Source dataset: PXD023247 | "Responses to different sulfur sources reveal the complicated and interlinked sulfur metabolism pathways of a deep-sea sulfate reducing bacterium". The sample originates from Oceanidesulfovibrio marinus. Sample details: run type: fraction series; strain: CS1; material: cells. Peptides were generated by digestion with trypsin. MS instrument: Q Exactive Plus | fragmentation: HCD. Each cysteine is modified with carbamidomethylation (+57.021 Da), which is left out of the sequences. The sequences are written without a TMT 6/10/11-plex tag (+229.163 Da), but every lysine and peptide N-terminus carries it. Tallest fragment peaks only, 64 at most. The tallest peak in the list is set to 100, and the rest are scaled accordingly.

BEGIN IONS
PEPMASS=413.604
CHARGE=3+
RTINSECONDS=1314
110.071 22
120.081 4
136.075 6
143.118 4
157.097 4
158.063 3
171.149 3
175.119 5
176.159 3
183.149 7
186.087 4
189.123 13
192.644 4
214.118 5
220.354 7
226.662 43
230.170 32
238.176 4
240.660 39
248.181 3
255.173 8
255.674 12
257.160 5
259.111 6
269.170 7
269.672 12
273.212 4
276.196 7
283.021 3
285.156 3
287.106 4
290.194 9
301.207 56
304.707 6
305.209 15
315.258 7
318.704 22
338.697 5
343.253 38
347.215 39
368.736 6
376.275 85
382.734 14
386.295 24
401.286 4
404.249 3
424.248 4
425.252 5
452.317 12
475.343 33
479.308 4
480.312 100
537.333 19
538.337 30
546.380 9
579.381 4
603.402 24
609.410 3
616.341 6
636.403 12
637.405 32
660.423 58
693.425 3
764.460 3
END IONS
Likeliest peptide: LHVGGAVK (0.99)
Mods: only the fixed ones
Elemental formula: C51[13C]8H101N13[15N]2O13
Matched intensity: 59%
Cleavages seen: 7 of 7
Protein match: 3'(2'),5'-bisphosphate nucleotidase CysQ (cysQ, A0ABX6NF94)
Taxon: Oceanidesulfovibrio marinus
Order taken from the database: none
Peaks accounted for:
  376.275 y1
  475.343 y2
  238.176 y2^2
  546.380 y3
  603.402 y4
  660.423 y5
  343.253 b1
  480.312 b2
  240.660 b2^2
  579.381 b3
  290.194 b3^2
  636.403 b4
  318.704 b4^2
  693.425 b5
  347.215 b5^2
  764.460 b6
  382.734 b6^2
  315.258 a1
  452.317 a2
  157.097 internal-VG
  186.087 internal-GGA
  214.118 internal-VGG
  285.156 internal-VGGA
  110.071 imm. H
  230.170 cleaved tag